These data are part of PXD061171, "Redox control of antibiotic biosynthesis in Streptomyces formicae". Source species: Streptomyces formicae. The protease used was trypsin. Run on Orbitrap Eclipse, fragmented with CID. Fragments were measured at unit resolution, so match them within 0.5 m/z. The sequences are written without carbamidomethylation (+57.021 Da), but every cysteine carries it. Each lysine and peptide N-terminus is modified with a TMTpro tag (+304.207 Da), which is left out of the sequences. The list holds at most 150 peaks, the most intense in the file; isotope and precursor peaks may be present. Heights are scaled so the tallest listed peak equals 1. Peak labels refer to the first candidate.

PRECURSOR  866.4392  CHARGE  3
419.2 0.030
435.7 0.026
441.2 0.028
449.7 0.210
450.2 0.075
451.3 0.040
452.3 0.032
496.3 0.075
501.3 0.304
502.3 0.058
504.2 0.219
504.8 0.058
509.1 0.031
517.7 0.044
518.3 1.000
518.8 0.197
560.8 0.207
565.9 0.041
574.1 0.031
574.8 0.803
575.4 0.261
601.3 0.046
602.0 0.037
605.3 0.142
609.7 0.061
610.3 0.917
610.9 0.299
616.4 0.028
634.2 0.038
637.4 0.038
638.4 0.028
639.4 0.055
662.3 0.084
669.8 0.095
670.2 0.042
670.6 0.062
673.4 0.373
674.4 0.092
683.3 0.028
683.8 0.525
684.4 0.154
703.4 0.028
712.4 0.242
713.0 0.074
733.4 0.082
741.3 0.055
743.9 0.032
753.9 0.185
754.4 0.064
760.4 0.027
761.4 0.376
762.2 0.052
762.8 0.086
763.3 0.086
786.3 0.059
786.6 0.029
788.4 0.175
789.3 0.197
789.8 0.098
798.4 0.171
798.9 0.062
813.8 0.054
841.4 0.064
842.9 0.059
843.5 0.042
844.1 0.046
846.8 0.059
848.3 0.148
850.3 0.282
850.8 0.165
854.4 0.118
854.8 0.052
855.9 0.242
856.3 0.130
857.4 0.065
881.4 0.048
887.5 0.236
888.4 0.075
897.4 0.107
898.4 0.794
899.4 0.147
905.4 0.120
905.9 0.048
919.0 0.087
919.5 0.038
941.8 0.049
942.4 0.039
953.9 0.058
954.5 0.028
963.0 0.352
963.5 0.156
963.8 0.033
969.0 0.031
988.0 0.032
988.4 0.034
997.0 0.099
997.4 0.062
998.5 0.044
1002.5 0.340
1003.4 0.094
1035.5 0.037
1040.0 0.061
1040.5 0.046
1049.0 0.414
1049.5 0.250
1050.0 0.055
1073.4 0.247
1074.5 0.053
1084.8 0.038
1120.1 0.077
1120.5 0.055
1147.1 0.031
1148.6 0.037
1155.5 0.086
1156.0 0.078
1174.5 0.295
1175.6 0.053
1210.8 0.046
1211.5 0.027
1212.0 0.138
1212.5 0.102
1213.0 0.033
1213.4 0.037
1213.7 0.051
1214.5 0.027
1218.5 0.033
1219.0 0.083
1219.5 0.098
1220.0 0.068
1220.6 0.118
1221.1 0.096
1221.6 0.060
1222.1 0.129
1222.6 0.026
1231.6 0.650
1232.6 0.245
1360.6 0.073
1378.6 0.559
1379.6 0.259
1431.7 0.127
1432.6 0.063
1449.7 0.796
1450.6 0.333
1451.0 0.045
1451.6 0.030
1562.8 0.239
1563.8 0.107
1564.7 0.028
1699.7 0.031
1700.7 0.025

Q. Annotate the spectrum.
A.
- y5, 501.3
- y7, 673.4
- y8, 788.4
- y9, 887.5
- y10, 1002.5
- y11, 1073.4
- y12, 1174.5
- y13, 1231.6
- y14, 1378.6
- y15, 1449.7
- y16, 1562.8
- y17, 1699.7
- y17 2+, 850.3
- y18 2+, 919.0
- y20 2+, 997.0
- b1, 419.2
- b3, 605.3
- b4, 662.3
- b5, 761.4
- b6, 898.4
- b6 2+, 449.7
- b7, 1035.5
- b7 2+, 518.3
- b8, 1148.6
- b8 2+, 574.8
- b9, 1219.5
- b9 2+, 610.3
- b10 2+, 683.8
- b11 2+, 712.4
- b12 2+, 763.3
- b13 2+, 798.4
- b14 2+, 855.9
- b15 2+, 905.4
- b16 2+, 963.0
- b18 2+, 1049.0
- b20 2+, 1120.1
- b21 2+, 1155.5
- b22 2+, 1212.0
- y15-H2O, 1431.7
- b6-NH3, 881.4
- b12-H2O 2+, 753.9
- a5, 733.4
- b13-NH3 2+ or b13-H2O 2+, 789.8
- y5 isotope, 502.3
- y7 isotope, 674.4
- y9 isotope, 888.4
- b6 isotope, 899.4
- y10 isotope, 1003.4
- y11 isotope, 1074.5
- y12 isotope, 1175.6
- y13 isotope, 1232.6
- y14 isotope, 1379.6
- y15 isotope, 1450.6
- y16 isotope, 1563.8
- y17 isotope, 1700.7

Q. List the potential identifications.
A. NGEGVHHIAFGTADVDGDAAAIR
Reliability: almost certain, 99%
Could also be: none in contention

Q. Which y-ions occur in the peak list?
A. y5, y7, y8, y9, y10, y11, y12, y13, y14, y15, y16, y17, y18 and y20.